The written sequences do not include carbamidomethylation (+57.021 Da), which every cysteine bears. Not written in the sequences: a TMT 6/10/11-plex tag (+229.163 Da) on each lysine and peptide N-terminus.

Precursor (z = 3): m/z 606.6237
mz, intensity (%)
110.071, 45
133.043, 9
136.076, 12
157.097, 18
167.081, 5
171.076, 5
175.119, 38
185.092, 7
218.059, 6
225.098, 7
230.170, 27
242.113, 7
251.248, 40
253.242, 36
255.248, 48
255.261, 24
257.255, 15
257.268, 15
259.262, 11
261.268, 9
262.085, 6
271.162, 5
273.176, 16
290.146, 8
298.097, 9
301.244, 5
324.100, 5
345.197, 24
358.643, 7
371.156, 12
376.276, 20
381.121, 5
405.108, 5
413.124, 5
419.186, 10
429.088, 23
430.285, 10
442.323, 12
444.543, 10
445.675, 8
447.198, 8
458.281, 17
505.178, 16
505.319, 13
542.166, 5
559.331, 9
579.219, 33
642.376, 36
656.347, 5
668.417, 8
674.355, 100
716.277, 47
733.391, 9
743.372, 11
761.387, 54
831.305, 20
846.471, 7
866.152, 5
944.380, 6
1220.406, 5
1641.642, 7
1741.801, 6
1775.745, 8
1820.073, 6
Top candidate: DITDSLIDHCEDR
Reliability: 99%
Formula: C71[13C]4H121N20[15N]O29S
Matched intensity: 50%
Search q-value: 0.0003
Protein: Cytochrome P450 1A (A0A3Q2CQH2)
Organism: Cyprinodon variegatus
Order not fixed by the main ion series: none
Identified fragments: 175.119: y1, 290.146: y2, 419.186: y3, 579.219: y4, 716.277: y5, 358.643: y5²⁺, 831.305: y6, 944.380: y7, 345.197: b1, 458.281: b2, 559.331: b3, 674.355: b4, 761.387: b5, 656.347: b4-H2O, 743.372: b5-H2O, 430.285: a2, 733.391: a5, 298.097: internal HC, 405.108: internal CED, 413.124: internal DHC, 542.166: internal DHCE, 110.071: H immonium, 133.043: C(cam) immonium, 230.170: whole tag

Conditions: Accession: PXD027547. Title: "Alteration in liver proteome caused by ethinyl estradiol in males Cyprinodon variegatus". The biological material was derived from Cyprinodon variegatus. Sample conditions: run type: fraction series; material: liver; sex: male; TMT mix: 5 ethinyl estradiol 100 ng/L pools and 5 solvent control (DMSO) pools; time: 7 days exposure. The peptides result from digestion with trypsin. What were the spectra measured on? LTQ Orbitrap Elite.